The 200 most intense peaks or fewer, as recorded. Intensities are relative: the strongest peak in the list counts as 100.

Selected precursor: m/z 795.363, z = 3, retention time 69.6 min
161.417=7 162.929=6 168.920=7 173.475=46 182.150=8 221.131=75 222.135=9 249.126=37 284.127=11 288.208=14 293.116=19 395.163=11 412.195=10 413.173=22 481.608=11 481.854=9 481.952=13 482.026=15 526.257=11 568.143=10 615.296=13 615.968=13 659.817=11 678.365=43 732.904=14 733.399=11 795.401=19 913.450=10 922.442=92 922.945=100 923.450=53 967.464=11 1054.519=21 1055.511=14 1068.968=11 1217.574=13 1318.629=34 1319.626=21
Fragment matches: 678.37 -> y6 | 1054.52 -> y9 | 1217.57 -> y10 | 1318.63 -> y11 | 659.82 -> y11^2 | 922.44 -> y16^2 | 249.13 -> b2 | 412.20 -> b3 | 221.13 -> a2 | 284.13 -> EPG internal | 293.12 -> YE internal | 413.17 -> EPGE internal | 526.26 -> PGEEI internal | 222.14 -> a2 isotope | 922.95 -> y16^2 isotope | 923.45 -> y16^2 2nd isotope | 1319.63 -> y11 isotope
Sequences that fit:
- TFYEPGEEITYSC[+58.0055]KPGYVSR, probability 90%
PTMs: carboxymethylation on C13; Formula: C107H154N24O36S; Calculated monoisotopic mass: 2383.0678 Da; Matched intensity: 68%; Backbone bonds with an ion: 7 of 19; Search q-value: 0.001; Order not fixed by the main ion series: T1-F2, P5-I9, S12-K14, P15-R20

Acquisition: Proteolysis: trypsin. Instrument used: Orbitrap Fusion.